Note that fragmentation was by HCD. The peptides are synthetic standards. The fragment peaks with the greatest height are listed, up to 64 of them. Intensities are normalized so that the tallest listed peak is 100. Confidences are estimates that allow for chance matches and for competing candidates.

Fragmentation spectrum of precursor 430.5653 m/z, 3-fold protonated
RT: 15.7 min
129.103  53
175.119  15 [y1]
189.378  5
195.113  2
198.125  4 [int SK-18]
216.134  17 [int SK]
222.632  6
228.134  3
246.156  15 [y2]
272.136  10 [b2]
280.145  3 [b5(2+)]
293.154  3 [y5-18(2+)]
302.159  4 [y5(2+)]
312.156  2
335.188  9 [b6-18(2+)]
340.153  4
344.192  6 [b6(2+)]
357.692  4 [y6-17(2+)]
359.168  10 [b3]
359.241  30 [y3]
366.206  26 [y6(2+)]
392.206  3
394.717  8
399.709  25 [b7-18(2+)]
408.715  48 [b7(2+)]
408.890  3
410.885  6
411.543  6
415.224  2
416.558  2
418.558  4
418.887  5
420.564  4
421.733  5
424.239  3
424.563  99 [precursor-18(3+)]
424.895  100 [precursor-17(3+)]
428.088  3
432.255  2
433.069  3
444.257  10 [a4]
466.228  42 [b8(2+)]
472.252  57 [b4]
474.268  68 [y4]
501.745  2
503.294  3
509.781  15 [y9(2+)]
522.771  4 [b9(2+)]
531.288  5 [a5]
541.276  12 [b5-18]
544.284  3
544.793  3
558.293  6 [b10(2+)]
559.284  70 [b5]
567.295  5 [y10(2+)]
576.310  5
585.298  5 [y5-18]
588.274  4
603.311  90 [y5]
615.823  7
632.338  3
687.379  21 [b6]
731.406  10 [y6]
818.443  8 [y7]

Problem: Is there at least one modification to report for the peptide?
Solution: No reportable modification.

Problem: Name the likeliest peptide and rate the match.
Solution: RDSISKEDLAR, 0.99

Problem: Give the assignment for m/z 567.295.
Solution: It is y10(2+) at m/z 567.295: the last 10 residues (DSISKEDLAR), charge 2+.

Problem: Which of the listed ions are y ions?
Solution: y1, y2, y3, y4, y5, y6, y7, y9 and y10.